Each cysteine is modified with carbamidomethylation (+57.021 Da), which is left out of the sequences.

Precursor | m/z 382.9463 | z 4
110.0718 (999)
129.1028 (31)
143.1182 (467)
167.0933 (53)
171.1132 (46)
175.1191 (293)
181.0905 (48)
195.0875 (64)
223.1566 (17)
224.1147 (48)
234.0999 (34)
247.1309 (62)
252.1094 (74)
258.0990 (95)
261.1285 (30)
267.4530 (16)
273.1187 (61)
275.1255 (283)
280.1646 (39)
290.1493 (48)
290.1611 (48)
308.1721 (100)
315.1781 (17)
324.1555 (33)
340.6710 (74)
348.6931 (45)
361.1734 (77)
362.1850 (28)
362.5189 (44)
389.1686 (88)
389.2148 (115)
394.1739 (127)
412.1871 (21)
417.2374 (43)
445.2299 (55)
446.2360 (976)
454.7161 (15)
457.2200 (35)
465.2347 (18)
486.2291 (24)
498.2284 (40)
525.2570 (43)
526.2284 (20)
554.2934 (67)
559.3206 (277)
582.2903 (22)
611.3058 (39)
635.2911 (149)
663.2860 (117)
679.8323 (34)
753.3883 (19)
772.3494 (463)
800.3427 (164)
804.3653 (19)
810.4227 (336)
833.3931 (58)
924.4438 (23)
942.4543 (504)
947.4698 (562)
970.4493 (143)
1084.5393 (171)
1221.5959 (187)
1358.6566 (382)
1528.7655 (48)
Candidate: GIHHHHGGHLGVDR
Probability: 0.99
Alternatives: -
Mods: none | Formula: C65H97N27O17 | Error: +0.3 ppm | Matched intensity: 73% | Observed mass: 1527.756 Da
Ions assigned:
110.0718 (999) "imm(H)"
129.1028 (31) "unassigned"
143.1182 (467) "a2"
167.0933 (53) "internal HG-CO"
171.1132 (46) "b2"
175.1191 (293) "y1"
181.0905 (48) "unassigned"
195.0875 (64) "internal HG"
223.1566 (17) "unassigned"
224.1147 (48) "unassigned"
234.0999 (34) "unassigned"
247.1309 (62) "internal HH-CO"
252.1094 (74) "internal HGG"
258.0990 (95) "unassigned"
261.1285 (30) "unassigned"
267.4530 (16) "unassigned"
273.1187 (61) "y2-NH3"
275.1255 (283) "internal HH"
280.1646 (39) "y5 2+"
290.1493 (48) "y2"
290.1611 (48) "b3-H2O"
308.1721 (100) "b3"
315.1781 (17) "unassigned"
324.1555 (33) "b9 3+"
340.6710 (74) "unassigned"
348.6931 (45) "y6 2+"
361.1734 (77) "unassigned"
362.1850 (28) "y10 3+"
362.5189 (44) "unassigned"
389.1686 (88) "internal HHGG"
389.2148 (115) "y3"
394.1739 (127) "unassigned"
412.1871 (21) "internal HHH"
417.2374 (43) "a4"
445.2299 (55) "b4"
446.2360 (976) "y4"
454.7161 (15) "unassigned"
457.2200 (35) "unassigned"
465.2347 (18) "y9-H2O 2+"
486.2291 (24) "unassigned"
498.2284 (40) "unassigned"
525.2570 (43) "unassigned"
526.2284 (20) "unassigned"
554.2934 (67) "a5"
559.3206 (277) "y5"
582.2903 (22) "b5"
611.3058 (39) "y11 2+"
635.2911 (149) "unassigned"
663.2860 (117) "unassigned"
679.8323 (34) "y12 2+"
753.3883 (19) "unassigned"
772.3494 (463) "unassigned"
800.3427 (164) "unassigned"
804.3653 (19) "unassigned"
810.4227 (336) "y8"
833.3931 (58) "b8"
924.4438 (23) "unassigned"
942.4543 (504) "a9"
947.4698 (562) "unassigned"
970.4493 (143) "b9"
1084.5393 (171) "y10"
1221.5959 (187) "y11"
1358.6566 (382) "y12"
1528.7655 (48) "precursor"

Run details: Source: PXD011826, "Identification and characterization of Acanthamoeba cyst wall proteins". The specimen is from Acanthamoeba castellanii str. Neff. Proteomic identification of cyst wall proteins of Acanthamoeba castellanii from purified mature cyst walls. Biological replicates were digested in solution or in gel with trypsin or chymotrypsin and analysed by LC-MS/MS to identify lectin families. Sample conditions: strain: Neff; material: purified mature cyst walls. The sample was digested using trypsin.